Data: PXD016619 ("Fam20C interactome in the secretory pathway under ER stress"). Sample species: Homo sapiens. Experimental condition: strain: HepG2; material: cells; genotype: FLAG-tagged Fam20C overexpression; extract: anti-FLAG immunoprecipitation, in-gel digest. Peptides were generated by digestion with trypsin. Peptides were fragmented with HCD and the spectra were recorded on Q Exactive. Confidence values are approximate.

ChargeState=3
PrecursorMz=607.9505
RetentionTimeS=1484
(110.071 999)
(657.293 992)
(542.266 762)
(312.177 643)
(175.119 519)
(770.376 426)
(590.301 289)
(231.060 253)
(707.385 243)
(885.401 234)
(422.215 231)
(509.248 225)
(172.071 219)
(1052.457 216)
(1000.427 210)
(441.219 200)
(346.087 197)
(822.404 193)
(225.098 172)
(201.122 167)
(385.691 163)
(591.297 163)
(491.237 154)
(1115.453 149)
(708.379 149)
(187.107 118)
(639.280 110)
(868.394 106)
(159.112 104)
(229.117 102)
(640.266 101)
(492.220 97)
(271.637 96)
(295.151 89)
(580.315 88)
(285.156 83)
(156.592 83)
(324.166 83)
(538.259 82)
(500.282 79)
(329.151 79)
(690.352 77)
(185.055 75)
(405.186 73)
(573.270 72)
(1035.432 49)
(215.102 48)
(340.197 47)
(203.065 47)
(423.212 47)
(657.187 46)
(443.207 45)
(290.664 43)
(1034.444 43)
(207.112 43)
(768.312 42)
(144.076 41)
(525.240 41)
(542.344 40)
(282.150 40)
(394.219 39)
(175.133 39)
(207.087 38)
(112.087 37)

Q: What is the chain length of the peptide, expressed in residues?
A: Residues: 16.

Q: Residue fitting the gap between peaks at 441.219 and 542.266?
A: That is a gap of 101.047, so it matches threonine (T) (residue mass 101.048).

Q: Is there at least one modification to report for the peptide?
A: No, there is none to report.

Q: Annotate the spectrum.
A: y1 +R = 175.119, y2 +H = 312.177, y2^2 = 156.592, y3 +E = 441.219, y4 +T = 542.266, y4^2 = 271.637, y5 +D = 657.293, y5^2 = 329.151, y6 +L = 770.376, y6^2 = 385.691, y7 +D = 885.401, y7^2 = 443.207, y8 +D = 1000.427, y9 +D = 1115.453, b2 +NG = 172.071, b3 +L = 285.156, b4 +H = 422.215, b5 +S = 509.248, b7 +VV = 707.385, b8 +D = 822.404, b10 +DD = 1052.457, y2-NH3 = 295.151, y3-H2O = 423.212, y4-NH3 = 525.240, y5-H2O = 639.280, y5-NH3 = 640.266, b4-NH3 = 405.186, b5-H2O = 491.237, b5-NH3 = 492.220, b6-H2O = 590.301, b7-NH3 = 690.352, b10-H2O = 1034.444, b10-NH3 = 1035.432, a2 = 144.076, a4 = 394.219, internal-SV-CO = 159.112, internal-SV = 187.107, internal-DL-CO = 201.122, internal-DD-CO = 203.065, internal-HS-H2O = 207.087, internal-VD = 215.102, internal-HS = 225.098, internal-DL = 229.117, internal-DD = 231.060, internal-HSV = 324.166, internal-DDD = 346.087, H immonium = 110.071, R-NH3 immonium = 112.087

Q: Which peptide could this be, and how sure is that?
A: NGLHSVVDDDLDTEHR [high, 99%]